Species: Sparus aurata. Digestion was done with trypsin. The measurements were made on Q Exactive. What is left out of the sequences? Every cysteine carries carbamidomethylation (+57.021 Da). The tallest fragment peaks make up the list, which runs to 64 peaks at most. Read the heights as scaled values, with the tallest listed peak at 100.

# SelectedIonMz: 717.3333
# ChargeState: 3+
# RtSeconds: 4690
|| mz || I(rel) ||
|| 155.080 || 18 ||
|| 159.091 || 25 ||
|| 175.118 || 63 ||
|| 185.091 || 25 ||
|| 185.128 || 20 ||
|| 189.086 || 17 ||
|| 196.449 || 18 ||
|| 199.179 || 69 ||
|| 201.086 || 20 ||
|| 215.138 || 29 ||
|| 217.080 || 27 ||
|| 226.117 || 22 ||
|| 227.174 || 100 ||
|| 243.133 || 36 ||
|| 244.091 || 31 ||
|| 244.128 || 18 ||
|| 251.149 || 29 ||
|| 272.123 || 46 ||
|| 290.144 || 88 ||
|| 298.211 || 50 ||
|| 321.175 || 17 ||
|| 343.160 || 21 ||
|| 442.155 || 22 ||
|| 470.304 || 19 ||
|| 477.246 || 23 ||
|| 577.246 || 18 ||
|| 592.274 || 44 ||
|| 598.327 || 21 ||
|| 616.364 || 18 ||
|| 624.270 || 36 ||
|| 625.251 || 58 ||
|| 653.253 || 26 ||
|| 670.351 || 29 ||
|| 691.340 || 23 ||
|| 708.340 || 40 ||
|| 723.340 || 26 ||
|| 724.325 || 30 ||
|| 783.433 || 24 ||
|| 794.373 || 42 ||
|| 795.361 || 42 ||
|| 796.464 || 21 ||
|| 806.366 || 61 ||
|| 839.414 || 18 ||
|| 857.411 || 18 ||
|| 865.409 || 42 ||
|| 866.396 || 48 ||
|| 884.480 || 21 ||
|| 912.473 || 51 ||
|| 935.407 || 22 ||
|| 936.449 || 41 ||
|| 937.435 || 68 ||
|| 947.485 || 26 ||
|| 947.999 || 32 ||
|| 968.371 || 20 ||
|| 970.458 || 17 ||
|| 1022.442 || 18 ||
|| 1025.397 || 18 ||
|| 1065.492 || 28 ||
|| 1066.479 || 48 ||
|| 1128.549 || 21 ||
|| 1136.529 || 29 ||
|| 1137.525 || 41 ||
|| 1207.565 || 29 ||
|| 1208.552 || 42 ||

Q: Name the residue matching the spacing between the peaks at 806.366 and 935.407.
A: The residue mass of glutamate (E) is 129.043, which matches the gap of 129.041.

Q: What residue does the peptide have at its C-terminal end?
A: Lysine, K.

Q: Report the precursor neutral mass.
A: Result 2148.978 Da; calc: (m/z − 1.00728) × 3.

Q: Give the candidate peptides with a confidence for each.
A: AAELREIETDSEDVDMQAK [very high]

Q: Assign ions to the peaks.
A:
| m/z | ion |
|---|---|
| 477.246 | y4 |
| 592.274 | y5 |
| 691.340 | y6 |
| 806.366 | y7 |
| 935.407 | y8 |
| 1022.442 | y9 |
| 272.123 | b3 |
| 670.351 | b6 |
| 783.433 | b7 |
| 912.473 | b8 |
| 1128.549 | b10 |
| 244.128 | a3 |
| 884.480 | a8 |

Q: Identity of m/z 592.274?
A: m/z: 592.274 | Ion: y5 | Description: the last 5 residues (DMQAK), charge 1+

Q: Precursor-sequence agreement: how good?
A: The theoretical value, m/z 717.3354, yields a relative error of -3.0 ppm.

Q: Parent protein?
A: THO complex 1 (THOC1, A0A671Y1A4), residues 631 to 649.

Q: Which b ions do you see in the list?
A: b3, b6, b7, b8 and b10.